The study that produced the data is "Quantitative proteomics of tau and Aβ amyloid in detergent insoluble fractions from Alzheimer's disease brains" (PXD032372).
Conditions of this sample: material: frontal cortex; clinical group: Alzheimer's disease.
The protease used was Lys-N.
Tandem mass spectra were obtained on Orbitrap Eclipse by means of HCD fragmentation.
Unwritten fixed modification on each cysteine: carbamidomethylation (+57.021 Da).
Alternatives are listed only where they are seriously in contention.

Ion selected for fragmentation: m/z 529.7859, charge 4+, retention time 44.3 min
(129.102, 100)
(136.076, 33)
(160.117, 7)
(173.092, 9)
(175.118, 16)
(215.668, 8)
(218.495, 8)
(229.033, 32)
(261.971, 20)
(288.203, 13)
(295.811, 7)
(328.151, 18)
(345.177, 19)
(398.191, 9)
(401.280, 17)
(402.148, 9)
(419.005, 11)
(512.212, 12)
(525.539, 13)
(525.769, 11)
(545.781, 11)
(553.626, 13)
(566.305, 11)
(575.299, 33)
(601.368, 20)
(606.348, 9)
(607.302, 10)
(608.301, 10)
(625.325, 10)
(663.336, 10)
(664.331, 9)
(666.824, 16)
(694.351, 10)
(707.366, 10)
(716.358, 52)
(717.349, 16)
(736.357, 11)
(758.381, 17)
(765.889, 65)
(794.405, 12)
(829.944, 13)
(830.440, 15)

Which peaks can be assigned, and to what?
175.118 -> y1, 288.203 -> y2, 401.280 -> y3, 601.368 -> y5, 666.824 -> y11 2+, 716.358 -> y12 2+, 765.889 -> y13 2+, 829.944 -> y14 2+, 553.626 -> y14 3+, 345.177 -> b3, 173.092 -> b3 2+, 758.381 -> b13 2+, 328.151 -> b3-NH3, 830.440 -> y14 2+ isotope

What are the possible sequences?
#1 KTDIKVVDRDSEEAEIIR (99%)

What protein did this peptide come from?
Poly [ADP-ribose] polymerase 1 (PARP1, P09874), residues 798 to 815.

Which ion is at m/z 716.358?
For m/z 716.358, the assignment is y12 2+: the last 12 residues (VDRDSEEAEIIR), charge 2+.

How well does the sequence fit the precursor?
Error in ppm: -1.3 (calculated m/z 529.7866).